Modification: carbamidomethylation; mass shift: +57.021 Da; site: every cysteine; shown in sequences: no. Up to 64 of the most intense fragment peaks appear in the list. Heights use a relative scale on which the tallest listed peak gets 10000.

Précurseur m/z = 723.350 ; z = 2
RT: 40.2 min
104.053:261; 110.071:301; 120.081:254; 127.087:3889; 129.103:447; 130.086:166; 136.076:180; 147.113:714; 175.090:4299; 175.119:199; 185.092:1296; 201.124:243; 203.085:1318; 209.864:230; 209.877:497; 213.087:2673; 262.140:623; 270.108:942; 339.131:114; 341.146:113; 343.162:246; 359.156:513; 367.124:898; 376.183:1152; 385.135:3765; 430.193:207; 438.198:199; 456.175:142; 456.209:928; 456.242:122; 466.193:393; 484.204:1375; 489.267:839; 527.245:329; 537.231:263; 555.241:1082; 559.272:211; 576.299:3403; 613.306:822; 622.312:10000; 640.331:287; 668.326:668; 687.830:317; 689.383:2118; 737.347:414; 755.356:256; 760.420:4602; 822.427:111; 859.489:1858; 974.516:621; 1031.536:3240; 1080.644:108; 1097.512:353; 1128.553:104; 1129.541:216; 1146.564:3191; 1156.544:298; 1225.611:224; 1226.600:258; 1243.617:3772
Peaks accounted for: [(147.113, "y1 +K"), (262.140, "y2 +D"), (376.183, "y3 +N"), (489.267, "y4 +L"), (576.299, "y5 +S"), (689.383, "y6 +L"), (760.420, "y7 +A"), (859.489, "y8 +V"), (974.516, "y9 +D"), (1031.536, "y10 +G"), (1146.564, "y11 +D"), (1243.617, "y12 +P"), (622.312, "y12^2+"), (687.830, "y13^2+ +M"), (203.085, "b2 +AM"), (129.103, "y1-H2O"), (130.086, "y1-NH3"), (359.156, "y3-NH3"), (559.272, "y5-NH3"), (1128.553, "y11-H2O"), (1129.541, "y11-NH3"), (1225.611, "y12-H2O"), (1226.600, "y12-NH3"), (613.306, "y12-H2O^2+"), (175.090, "a2"), (185.092, "internal PD-CO"), (201.124, "internal LS"), (213.087, "internal PD"), (270.108, "internal PDG"), (343.162, "internal LND"), (385.135, "internal PDGD"), (430.193, "internal SLND"), (484.204, "internal PDGDV"), (555.241, "internal PDGDVA"), (104.053, "imm(M)")]
Assignment: AMPDGDVALSLNDK, probability 99%
Formula: C60H100N16O23S
Calculated mass: 1444.6868 Da
Matched intensity: 83%
Cleavages seen: 13 of 13
Source protein: Beta sliding clamp (dnaN, Q0KFR7)
Protein positions: 82-95

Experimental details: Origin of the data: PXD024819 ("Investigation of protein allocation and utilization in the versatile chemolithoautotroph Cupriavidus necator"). This one is from Cupriavidus necator H16. Recorded for this sample: strain: H16 (DSM 428); genome: GCA_000009285.2; material: whole cells; setting: chemostat steady state; medium: minimal medium, ammonium limitation (fructose carbon source); dilution rate: 0.20 per hour. The proteins were cleaved with trypsin. These are HCD spectra acquired on Q Exactive HF.